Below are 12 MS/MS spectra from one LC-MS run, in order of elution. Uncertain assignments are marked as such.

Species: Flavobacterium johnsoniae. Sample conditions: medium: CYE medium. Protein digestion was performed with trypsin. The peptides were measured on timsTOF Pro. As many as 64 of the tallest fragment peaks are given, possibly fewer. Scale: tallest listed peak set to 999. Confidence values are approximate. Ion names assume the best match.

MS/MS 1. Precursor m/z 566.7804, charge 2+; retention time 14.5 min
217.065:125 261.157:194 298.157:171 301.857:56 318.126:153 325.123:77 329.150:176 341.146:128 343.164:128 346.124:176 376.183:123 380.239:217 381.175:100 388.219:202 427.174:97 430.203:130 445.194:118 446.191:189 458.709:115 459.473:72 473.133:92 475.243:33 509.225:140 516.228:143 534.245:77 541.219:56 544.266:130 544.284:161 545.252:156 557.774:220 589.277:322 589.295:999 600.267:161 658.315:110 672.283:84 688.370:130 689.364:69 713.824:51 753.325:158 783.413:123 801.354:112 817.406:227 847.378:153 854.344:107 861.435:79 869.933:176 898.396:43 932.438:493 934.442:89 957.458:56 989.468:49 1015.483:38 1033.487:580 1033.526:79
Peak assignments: 589.295 -> y5, 1033.487 -> y9, 932.438 -> y8, 817.406 -> y7, 557.774 -> parent-H2O²⁺, 261.157 -> y2, 346.124 -> int(TDE), 544.266 -> b5, 688.370 -> y6, 343.164 -> int(EVN), 376.183 -> y3, 445.194 -> b4, 658.315 -> b6, 1015.483 -> y9-H2O
Candidate: VTDEVNVDNK (99%)
Share of listed intensity explained: 43%
Measured neutral mass: 1131.546 Da
Order not fixed by the main ion series: N9-K10

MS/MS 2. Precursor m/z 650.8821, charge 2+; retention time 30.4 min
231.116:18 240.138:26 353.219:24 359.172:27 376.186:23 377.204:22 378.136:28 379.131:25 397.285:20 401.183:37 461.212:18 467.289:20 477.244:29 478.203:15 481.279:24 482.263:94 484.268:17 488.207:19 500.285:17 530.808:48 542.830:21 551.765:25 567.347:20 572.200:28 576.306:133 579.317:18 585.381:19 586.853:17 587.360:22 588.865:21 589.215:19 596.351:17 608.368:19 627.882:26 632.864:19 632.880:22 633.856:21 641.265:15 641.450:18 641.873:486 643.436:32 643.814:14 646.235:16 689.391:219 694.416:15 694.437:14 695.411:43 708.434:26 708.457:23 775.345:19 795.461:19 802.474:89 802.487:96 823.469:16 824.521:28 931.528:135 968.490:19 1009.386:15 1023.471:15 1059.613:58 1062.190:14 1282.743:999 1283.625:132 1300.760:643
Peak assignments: 1300.760 -> parent, 641.873 -> parent-H2O²⁺, 689.391 -> y6, 931.528 -> y8, 576.306 -> y5, 482.263 -> b4-NH3, 802.474 -> y7, 1059.613 -> y9, 477.244 -> y4, 824.521 -> b7, 359.172 -> y3-NH3, 708.434 -> b6-NH3, 353.219 -> b3-NH3, 481.279 -> b4-H2O, 376.186 -> y3, 587.360 -> y10²⁺ 13C, 586.853 -> y10²⁺
Candidate: QLKEIIVTNSR (99%)
Share of listed intensity explained: 49%
Measured neutral mass: 1299.750 Da
Order not fixed by the main ion series: N9-R11

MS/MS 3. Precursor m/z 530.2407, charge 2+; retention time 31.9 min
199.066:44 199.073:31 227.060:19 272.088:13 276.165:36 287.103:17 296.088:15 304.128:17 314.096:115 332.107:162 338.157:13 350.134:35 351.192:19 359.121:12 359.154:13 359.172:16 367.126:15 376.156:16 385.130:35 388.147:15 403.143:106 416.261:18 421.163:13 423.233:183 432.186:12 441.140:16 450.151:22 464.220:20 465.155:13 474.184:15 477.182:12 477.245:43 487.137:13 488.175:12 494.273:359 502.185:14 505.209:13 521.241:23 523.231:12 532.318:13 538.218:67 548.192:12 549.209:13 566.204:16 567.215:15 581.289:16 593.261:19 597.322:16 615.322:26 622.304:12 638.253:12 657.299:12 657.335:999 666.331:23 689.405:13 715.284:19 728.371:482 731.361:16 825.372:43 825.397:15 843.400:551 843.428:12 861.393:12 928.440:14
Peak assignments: 657.335 -> y5, 843.400 -> y7, 728.371 -> y6, 494.273 -> y4, 423.233 -> y3, 332.107 -> b3, 314.096 -> b3-H2O, 403.143 -> b4, 477.245 -> y4-NH3, 276.165 -> y2, 350.134 -> int(DAY), 385.130 -> b4-H2O, 199.073 -> b2-H2O, 521.241 -> parent-H2O²⁺, 464.220 -> y8-NH3²⁺, 566.204 -> b5, 825.397 -> y7-H2O, 548.192 -> b5-H2O
Candidate: DTDAYAFTR (99%)
Share of listed intensity explained: 80%
Measured neutral mass: 1058.467 Da
Order not fixed by the main ion series: D1-T2, T8-R9

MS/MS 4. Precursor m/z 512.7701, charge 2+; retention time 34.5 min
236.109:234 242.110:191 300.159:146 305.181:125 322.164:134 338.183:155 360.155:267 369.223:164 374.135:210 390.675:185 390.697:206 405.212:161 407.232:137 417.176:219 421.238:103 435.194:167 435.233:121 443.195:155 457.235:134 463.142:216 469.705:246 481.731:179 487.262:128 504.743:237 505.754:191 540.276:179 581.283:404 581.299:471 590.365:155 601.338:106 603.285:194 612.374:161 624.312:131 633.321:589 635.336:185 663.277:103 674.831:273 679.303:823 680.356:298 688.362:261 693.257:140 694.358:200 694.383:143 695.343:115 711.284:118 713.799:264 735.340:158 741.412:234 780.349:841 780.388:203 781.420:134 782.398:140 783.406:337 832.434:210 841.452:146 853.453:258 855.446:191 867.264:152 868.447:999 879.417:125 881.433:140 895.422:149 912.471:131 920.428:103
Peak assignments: 868.447 -> y8, 581.299 -> y5, 680.356 -> y6, 781.420 -> y7, 305.181 -> y3
Candidate: GVSTVFETGK (90%)
Share of listed intensity explained: 14%
Measured neutral mass: 1023.526 Da
Order not fixed by the main ion series: G1-V2, F6-E7, T8-K10

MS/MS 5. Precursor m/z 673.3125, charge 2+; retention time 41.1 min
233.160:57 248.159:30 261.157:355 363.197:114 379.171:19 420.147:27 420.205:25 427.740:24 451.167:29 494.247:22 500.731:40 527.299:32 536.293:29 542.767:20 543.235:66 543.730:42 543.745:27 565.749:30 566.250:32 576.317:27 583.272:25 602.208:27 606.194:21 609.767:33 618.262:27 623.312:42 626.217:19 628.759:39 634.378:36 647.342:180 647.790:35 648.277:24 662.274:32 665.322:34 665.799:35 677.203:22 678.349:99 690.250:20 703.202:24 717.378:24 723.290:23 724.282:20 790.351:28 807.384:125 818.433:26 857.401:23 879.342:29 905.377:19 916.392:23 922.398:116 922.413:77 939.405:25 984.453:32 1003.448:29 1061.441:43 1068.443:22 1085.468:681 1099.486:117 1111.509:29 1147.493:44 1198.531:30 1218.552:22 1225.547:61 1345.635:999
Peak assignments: 1085.468 -> y9, 261.157 -> b2, 647.342 -> y6, 807.384 -> y7, 922.398 -> y8, 363.197 -> y3, 543.235 -> y9²⁺, 1198.531 -> y10, 790.351 -> y7-NH3, 576.317 -> y5, 1068.443 -> y9-NH3, 905.377 -> y8-NH3
Candidate: FIYDC(+57.02)ANVSTR (99%)
Share of listed intensity explained: 39%
Measured neutral mass: 1344.610 Da
Order not fixed by the main ion series: N7-V8, S9-R11
Probable second peptide in the scan: KAGSWFSYGDTK [z=2] - 248.159 -> y2, 420.205 -> y4, 583.272 -> y5, 984.453 -> b9, 1003.448 -> y8, 1099.486 -> b10, 1147.493 -> y10

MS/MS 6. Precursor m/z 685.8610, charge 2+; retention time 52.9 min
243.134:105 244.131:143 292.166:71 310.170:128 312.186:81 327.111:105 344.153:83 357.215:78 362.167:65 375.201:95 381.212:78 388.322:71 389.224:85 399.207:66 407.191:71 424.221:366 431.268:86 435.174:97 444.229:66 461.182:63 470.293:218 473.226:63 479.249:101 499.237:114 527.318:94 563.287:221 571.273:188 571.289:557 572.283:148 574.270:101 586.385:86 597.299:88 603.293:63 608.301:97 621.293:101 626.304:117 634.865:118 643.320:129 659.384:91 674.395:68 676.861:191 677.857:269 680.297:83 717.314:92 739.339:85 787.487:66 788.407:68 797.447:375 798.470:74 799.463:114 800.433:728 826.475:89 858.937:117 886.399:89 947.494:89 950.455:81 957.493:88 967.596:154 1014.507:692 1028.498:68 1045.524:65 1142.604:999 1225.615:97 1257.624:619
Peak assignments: 1142.604 -> y9, 800.433 -> b7, 1014.507 -> y8, 1257.624 -> y10, 571.289 -> y4, 797.447 -> y6, 424.221 -> y3, 563.287 -> y9-NH3²⁺, 676.861 -> parent-H2O²⁺, 244.131 -> int(DK), 310.170 -> y2, 499.237 -> y8-NH3²⁺, 479.249 -> y7²⁺, 574.270 -> b5, 375.201 -> int(IFN), 947.494 -> b8, 957.493 -> y7, 357.215 -> b3, 292.166 -> y2-H2O, 407.191 -> y3-NH3, 444.229 -> int(GC(+57.02)LI), 461.182 -> int(DKGC(+57.02))
Candidate: LDKGC(+57.02)LIFNYK (99%)
Share of listed intensity explained: 59%
Measured neutral mass: 1369.707 Da
Order not fixed by the main ion series: Y10-K11

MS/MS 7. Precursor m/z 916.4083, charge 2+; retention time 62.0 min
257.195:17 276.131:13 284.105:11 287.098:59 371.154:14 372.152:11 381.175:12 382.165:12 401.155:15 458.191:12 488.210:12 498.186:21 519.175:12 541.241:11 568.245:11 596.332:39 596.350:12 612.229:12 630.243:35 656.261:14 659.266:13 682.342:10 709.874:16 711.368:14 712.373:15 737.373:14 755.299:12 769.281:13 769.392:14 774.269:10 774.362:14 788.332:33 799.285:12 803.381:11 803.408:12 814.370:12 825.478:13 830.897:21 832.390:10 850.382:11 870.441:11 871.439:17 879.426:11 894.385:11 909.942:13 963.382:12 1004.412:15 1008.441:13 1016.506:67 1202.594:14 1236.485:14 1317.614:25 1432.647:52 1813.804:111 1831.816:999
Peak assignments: 1831.816 -> parent, 1016.506 -> y9, 287.098 -> b3, 1432.647 -> y12, 596.332 -> y5, 630.243 -> b6, 1317.614 -> y11, 498.186 -> b5-NH3, 257.195 -> y2-H2O, 1202.594 -> y10, 711.368 -> y6, 1236.485 -> b11, 799.285 -> b7-NH3, 382.165 -> b4-H2O, 612.229 -> b6-H2O, 963.382 -> b8
Candidate: GDNIDDWFTGDGYTKK (99%)
Share of listed intensity explained: 70%
Measured neutral mass: 1830.802 Da
Order not fixed by the main ion series: G1-N3, T9-G10, G12-K16

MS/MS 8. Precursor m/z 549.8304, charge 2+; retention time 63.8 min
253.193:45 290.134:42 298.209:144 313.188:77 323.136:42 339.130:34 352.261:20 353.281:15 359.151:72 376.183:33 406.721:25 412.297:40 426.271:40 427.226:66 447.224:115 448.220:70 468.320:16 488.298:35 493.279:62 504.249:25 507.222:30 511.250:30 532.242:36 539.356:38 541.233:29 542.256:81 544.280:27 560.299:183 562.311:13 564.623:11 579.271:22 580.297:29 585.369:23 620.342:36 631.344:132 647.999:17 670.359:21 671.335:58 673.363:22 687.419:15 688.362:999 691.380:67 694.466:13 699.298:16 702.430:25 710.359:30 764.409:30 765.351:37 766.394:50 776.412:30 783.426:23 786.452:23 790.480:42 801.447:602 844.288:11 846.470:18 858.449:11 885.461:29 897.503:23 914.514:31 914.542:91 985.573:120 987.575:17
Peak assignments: 688.362 -> y7, 801.447 -> y8, 560.299 -> y5, 298.209 -> b3, 631.344 -> y6, 985.573 -> y10, 447.224 -> y4, 914.542 -> y9, 313.188 -> int(GALA), 359.151 -> y3-NH3, 493.279 -> y10²⁺, 671.335 -> y7-NH3, 539.356 -> b6, 376.183 -> y3, 783.426 -> y8-H2O, 897.503 -> y9-NH3, 670.359 -> y7-H2O, 468.320 -> b5
Candidate: IALIGALANDK (99%)
Share of listed intensity explained: 67%
Measured neutral mass: 1097.646 Da
Order not fixed by the main ion series: N9-K11

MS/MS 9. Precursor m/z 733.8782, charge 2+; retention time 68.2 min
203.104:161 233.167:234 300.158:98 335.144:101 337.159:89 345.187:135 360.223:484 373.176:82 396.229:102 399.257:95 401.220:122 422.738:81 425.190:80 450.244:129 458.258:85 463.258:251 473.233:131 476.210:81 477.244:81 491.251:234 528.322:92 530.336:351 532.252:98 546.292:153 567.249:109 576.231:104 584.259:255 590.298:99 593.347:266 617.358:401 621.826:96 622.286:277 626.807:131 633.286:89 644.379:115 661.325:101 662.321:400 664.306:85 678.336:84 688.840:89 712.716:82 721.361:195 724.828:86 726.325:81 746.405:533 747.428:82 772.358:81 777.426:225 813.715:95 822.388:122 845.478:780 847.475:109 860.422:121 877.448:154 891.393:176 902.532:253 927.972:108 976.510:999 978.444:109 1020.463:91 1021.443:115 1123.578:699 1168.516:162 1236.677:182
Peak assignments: 976.510 -> y9, 845.478 -> y8, 1123.578 -> y10, 746.405 -> y7, 360.223 -> y3, 617.358 -> y6, 530.336 -> y5, 622.286 -> b5, 463.258 -> a4, 491.251 -> b4, 721.361 -> b6, 1236.677 -> y11, 203.104 -> a2, 473.233 -> b4-H2O
Candidate: TEIFMVESGIVNK (99%)
Share of listed intensity explained: 48%
Measured neutral mass: 1465.742 Da
Order not fixed by the main ion series: T1-E2, G9-I10, V11-K13

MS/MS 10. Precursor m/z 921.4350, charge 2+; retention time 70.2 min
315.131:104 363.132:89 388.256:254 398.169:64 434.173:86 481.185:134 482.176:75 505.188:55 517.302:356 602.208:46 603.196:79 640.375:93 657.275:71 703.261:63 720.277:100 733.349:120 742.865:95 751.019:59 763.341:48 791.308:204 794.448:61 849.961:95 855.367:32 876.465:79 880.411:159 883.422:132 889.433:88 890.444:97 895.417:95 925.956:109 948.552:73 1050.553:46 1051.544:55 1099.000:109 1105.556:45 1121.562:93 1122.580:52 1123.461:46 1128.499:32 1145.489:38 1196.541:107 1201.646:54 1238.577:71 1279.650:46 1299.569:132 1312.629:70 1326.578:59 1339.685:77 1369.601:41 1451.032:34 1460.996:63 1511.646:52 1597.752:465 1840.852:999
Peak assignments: 791.308 -> b7, 1299.569 -> b12-NH3, 889.433 -> parent-CH4SO²⁺, 434.173 -> b4, 1051.544 -> y9, 1279.650 -> y11
Candidate: TM(+15.99)ANEIDVLSPEDYTK (50%) / GWNM(+15.99)GGTAQELYEAGIK at M+1 (25%)
Another sequence also explains some of the peaks.
Measured neutral mass: 1840.855 Da

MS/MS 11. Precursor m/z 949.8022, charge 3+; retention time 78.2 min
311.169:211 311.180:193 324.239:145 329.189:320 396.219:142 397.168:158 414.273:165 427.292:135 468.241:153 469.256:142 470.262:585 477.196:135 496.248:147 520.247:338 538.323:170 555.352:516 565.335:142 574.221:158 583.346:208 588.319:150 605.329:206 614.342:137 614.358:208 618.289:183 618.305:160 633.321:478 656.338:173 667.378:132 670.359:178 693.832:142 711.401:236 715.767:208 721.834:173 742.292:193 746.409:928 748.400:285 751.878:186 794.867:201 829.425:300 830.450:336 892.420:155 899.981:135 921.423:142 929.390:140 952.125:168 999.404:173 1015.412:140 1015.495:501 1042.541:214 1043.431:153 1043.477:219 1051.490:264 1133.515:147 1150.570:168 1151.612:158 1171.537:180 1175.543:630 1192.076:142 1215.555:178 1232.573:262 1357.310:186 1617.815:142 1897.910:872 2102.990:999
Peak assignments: 746.409 -> b7, 1175.543 -> y11, 470.262 -> b5, 555.352 -> a6, 1015.495 -> y10, 1051.490 -> y20²⁺, 1232.573 -> y12, 583.346 -> b6, 614.358 -> y6, 794.867 -> y15²⁺, 1215.555 -> y12-NH3, 565.335 -> b6-H2O, 477.196 -> int(YPTD)
Candidate: EGGIILYPTDTVWGIGC(+57.02)DATNPEAVAK (90%)
Share of listed intensity explained: 30%
Measured neutral mass: 2846.385 Da
Order not fixed by the main ion series: E1-I5, P8-V12, W13-I15, D18-N21, P22-K27

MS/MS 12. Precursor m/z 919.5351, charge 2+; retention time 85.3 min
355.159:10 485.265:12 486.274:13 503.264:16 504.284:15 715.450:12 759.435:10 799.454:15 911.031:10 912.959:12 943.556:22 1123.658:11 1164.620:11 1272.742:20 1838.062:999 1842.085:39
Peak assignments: 1838.062 -> parent, 943.556 -> y8, 485.265 -> y4-H2O, 1123.658 -> b10, 911.031 -> parent-NH3²⁺
Candidate: KIDPITQVLDVILDQK (60%)
Measured neutral mass: 1837.056 Da